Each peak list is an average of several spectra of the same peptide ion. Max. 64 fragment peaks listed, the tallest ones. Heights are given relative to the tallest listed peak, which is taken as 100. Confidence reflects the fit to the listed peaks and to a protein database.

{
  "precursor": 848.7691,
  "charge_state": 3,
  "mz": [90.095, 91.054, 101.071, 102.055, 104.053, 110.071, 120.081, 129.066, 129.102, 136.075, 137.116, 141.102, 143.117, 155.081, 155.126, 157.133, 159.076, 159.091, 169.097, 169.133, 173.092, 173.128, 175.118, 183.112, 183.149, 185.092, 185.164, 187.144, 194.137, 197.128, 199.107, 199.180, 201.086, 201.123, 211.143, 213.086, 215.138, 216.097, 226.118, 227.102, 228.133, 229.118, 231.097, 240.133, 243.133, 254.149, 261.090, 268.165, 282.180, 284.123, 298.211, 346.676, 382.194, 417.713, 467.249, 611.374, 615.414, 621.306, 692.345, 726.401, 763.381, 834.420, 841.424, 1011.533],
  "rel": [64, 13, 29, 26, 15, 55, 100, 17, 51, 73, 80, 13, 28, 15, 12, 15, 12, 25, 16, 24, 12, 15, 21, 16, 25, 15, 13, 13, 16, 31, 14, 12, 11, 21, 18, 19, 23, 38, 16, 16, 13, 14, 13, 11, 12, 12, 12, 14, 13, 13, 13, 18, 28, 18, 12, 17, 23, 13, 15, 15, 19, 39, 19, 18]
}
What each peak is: 298.211 y2 +LR(+10), 611.374 y5 +EAI, 726.401 y6 +D, 841.424 y7 +D, 1011.533 y9 +GI, 621.306 b6, 692.345 b7 +A, 346.676 b7(2+), 763.381 b8 +A, 382.194 b8(2+), 834.420 b9 +A, 417.713 b9(2+), 467.249 b10(2+) +V, 102.055 immonium E, 110.071 immonium H
Hits:
* HNALNAAAAVAVATEEGIDDEAILR(+10) | 90%
Modified residues: a heavy SILAC label on R25
Elemental formula: C101[13C]6H176N28[15N]4O39
Intensity explained: 22%
Protein's organism: Escherichia coli

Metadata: The sample under study is from Escherichia coli. Tandem mass spectra were obtained by HCD.